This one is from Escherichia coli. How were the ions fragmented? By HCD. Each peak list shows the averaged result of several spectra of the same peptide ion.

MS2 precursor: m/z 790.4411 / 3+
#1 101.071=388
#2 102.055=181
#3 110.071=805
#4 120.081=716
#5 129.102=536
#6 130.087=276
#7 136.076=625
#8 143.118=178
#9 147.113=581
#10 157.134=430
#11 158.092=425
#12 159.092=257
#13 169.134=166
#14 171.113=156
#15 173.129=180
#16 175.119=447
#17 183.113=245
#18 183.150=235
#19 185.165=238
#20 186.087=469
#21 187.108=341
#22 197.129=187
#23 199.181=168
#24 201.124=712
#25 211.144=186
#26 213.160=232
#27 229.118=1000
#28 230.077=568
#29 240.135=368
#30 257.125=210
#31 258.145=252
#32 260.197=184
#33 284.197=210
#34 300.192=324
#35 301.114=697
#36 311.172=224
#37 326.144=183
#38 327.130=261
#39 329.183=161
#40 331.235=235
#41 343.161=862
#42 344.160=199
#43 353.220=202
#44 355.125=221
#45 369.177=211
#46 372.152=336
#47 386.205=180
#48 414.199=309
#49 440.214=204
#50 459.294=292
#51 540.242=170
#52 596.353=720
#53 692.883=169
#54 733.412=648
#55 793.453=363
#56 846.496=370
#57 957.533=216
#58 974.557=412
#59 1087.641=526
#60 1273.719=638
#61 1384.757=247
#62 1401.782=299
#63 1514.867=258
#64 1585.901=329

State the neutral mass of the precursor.
Multiplying (m/z − 1.00728) by 3 gives a neutral mass of 2368.301 Da.

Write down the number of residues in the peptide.
Peptide length = 21 residues.

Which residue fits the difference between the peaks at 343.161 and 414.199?
That is a gap of 71.038, so it matches alanine (A) (residue mass 71.037).

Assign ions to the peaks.
y1+ +K: 147.113
y2+ +L: 260.197
y3+ +A: 331.235
y4+ +Q: 459.294
y5+ +H: 596.353
y6+ +H: 733.412
y7+ +L: 846.496
y8+ +Q: 974.557
y9+ +L: 1087.641
y10+ +W: 1273.719
y11+ +Q: 1401.782
y12+ +L: 1514.867
y13+ +A: 1585.901
y13++: 793.453
b2+ +ID: 229.118
b3+ +N: 343.161
b4+ +A: 414.199
y1-H2O+: 129.102
y1-NH3+: 130.087
y8-NH3+: 957.533
y11-NH3+: 1384.757
y11-NH3++: 692.883
a2+: 201.124
a4+: 386.205
int NA-CO: 158.092
int VI-CO: 185.165
int NA: 186.087
int SV: 187.108
int VI: 213.160
int DN: 230.077
int ASV-H2O: 240.135
int NAA: 257.125
int ASV: 258.145
int VIA: 284.197
int SVI: 300.192
int DNA: 301.114
int AASV: 329.183
int NAAS: 344.160
int DNAA: 372.152
immonium Q: 101.071
immonium H: 110.071
immonium W: 159.092

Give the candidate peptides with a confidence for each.
IDNAASVIALQWLQLHHQALK - firm